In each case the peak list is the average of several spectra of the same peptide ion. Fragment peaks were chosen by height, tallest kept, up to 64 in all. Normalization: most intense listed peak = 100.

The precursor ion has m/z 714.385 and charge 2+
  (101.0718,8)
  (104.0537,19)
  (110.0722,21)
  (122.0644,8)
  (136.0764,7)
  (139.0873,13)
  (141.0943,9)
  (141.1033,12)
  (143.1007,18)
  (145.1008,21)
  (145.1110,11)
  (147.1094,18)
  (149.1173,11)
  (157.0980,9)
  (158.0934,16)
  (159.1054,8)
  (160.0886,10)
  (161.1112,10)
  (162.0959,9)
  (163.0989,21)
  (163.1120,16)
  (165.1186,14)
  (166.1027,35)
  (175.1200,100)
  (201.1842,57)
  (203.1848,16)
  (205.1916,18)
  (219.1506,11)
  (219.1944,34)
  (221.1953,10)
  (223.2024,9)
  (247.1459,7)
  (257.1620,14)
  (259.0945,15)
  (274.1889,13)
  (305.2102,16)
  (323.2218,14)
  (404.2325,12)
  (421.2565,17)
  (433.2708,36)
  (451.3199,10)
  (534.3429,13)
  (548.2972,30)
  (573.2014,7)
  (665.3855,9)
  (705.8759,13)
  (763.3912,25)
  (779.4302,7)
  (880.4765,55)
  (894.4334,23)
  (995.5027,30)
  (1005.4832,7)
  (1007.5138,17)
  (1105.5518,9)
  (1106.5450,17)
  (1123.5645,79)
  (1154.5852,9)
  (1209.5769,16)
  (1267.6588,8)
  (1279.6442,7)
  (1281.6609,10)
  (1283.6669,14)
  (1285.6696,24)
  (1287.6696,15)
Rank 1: (+304.21)-QDTNMLFVR (99%)
PTMs: an iTRAQ 8-plex tag on the N-terminus
Formula: C55[13C]7H102N17[15N]O18S
Explained intensity: 41%
Backbone bonds with an ion: 8 of 8
Stretches of unproven order: none
Identified fragments:
101.0718  immonium Q
104.0537  immonium M
158.0934  y1-NH3
175.1200  y1
257.1620  y2-NH3
274.1889  y2
305.2102  tag ion
404.2325  y3-NH3
421.2565  y3
433.2708  b1
534.3429  y4
548.2972  b2
665.3855  y5
705.8759  precursor-NH3^2
763.3912  b4
779.4302  y6
880.4765  y7
894.4334  b5
995.5027  y8
1007.5138  b6
1154.5852  b7

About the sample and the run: The sample is from Escherichia coli. Fragmentation type: HCD.